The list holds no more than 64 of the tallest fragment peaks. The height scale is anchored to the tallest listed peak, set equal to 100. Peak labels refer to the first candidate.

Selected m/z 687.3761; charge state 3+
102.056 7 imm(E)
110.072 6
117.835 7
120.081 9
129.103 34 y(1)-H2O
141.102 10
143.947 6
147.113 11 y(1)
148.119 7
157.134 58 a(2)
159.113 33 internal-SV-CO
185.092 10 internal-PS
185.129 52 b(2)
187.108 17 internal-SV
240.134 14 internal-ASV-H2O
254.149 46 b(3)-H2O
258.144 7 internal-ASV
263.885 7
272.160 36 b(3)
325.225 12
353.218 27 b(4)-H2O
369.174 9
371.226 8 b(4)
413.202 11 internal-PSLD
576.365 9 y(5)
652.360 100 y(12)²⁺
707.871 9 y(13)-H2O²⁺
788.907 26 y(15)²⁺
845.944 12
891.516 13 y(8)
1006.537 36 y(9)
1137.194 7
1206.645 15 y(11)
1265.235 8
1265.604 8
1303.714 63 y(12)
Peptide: LASVLGSEPSLDSEVTSKLK
How sure: confident, 99%
PTMs: none
Formula: C89H154N22O33
Monoisotopic mass: 2059.1049 Da
Cleavages seen: 10 of 19
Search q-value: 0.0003
Source protein: Dipeptidyl peptidase 3 (DPP3, Q9NY33)
Protein positions: 216-235
Order not shown by the fragments: L1-A2, G6-E8, S10-L11, S13-V15, T16-L19

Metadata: Source organism: Homo sapiens. Recorded for this sample: run type: fraction series; material: kidney cortex biopsy, pooled; fraction: gel slice 09. Enzyme: trypsin. Source instrument: Q Exactive HF.